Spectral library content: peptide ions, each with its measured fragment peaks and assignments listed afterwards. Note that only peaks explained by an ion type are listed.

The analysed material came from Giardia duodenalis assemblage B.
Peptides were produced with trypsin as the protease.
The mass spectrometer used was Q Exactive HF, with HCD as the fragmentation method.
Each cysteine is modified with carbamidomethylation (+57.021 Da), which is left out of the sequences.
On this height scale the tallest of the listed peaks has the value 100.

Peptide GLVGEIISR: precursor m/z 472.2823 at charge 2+
72.08 93 imm. V
84.04 4 imm. E-H2O
86.10 100 imm. L/I
102.06 4 imm. E
129.10 27 int. VG-CO
143.12 78 a2
157.10 7 int. VG
159.08 5 int. GE-CO
171.11 48 b2
173.13 9 int. IS-CO
175.12 15 y1
187.07 6 int. GE
201.12 5 int. IS
262.15 10 y2
270.18 4 b3
286.14 9 int. VGE
300.15 7 int. GEI
375.23 17 y3
488.32 23 y4
617.36 18 y5
674.38 98 y6
773.45 39 y7
Match confidence: firm

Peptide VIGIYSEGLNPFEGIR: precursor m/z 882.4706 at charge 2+
136.08 41 imm. Y
143.12 20 int. IG-CO
171.11 8 int. IG
175.12 21 y1
185.16 63 a2
212.10 7 int. NP
213.16 43 b2
270.18 98 b3
284.20 8 int. IGI
334.17 12 int. GIY
345.22 28 y3
355.27 38 a4
383.26 11 b4
474.27 6 y4
718.39 58 y6
815.41 5 y7-NH3
832.43 43 y7
945.51 13 y8
1002.53 61 y9
1131.58 28 y10
1218.61 78 y11
1381.67 100 y12
1551.78 34 y14
Match confidence: firm

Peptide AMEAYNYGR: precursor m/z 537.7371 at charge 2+
84.04 15 imm. E-H2O
104.05 16 imm. M
136.08 38 imm. Y
175.09 100 a2
175.12 28 y1
203.08 49 b2
332.13 20 b3
509.25 19 y4
672.31 35 y5
743.35 49 y6
872.39 63 y7
Match confidence: firm